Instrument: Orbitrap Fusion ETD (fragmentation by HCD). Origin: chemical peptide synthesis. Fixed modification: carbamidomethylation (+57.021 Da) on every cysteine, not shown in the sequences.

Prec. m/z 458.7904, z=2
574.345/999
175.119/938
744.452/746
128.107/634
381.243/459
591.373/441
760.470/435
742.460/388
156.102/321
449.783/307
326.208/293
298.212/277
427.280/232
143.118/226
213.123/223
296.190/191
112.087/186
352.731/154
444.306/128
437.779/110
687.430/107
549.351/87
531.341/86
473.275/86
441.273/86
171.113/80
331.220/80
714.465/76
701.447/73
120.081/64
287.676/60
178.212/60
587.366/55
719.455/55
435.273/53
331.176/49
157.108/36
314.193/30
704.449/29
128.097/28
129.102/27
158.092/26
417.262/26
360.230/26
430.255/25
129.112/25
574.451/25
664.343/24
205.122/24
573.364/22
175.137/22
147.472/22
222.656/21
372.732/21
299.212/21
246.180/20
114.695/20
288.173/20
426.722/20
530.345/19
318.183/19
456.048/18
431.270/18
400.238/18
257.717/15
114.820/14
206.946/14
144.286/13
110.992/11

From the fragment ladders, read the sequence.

Charge 2+ and m/z 458.7904 put the neutral mass of the precursor at 915.566 Da.

y ladder (C-terminus first), start = water + proton (19.018):
y1 175.119: +156.101 = R
y2 331.220: +156.101 = R
y3 444.306: +113.086 = L/I
y4 591.373: +147.067 = F
Gap from the last y ion to MH+: 325.20 = residues not identified by this step

b ladder, read from the N-terminal end, beginning with a proton (1.007):
b1 156.102: +155.095 = L/I with the terminal +42.01
b2 213.123: +57.021 = G
b3 326.208: +113.085 = L/I
b4 473.275: +147.067 = F
b6 742.460: +269.185 = a gap, perhaps L/I + R
MH+ less water exceeds the last b ion by 156.10, corresponding to R

The matching sequence is (ac)-LGIFLRR, which has a calculated mass of 915.565 Da. Note that the steps do not separate L from I.

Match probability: 0.90
Fragment ions: 112.087 (R-NH3 immonium) | 120.081 (F immonium) | 128.107 (a1) | 129.112 (R immonium) | 143.118 (internal GI-CO) | 156.102 (b1) | 157.108 (y1-H2O) | 158.092 (y1-NH3) | 171.113 (internal GI) | 175.119 (y1) | 213.123 (b2) | 287.676 (y4-NH3^2) | 296.190 (y4^2) | 298.212 (a3) | 314.193 (y2-NH3) | 318.183 (internal GIF) | 326.208 (b3) | 331.220 (y2) | 352.731 (y5^2) | 372.732 (y6-NH3^2) | 381.243 (y6^2) | 417.262 (internal FLR) | 427.280 (y3-NH3) | 444.306 (y3) | 449.783 (precursor-H2O^2) | 473.275 (b4) | 530.345 (internal IFLR) | 573.364 (y4-H2O) | 574.345 (y4-NH3) | 591.373 (y4) | 687.430 (y5-NH3) | 714.465 (a6) | 742.460 (b6) | 744.452 (y6-NH3)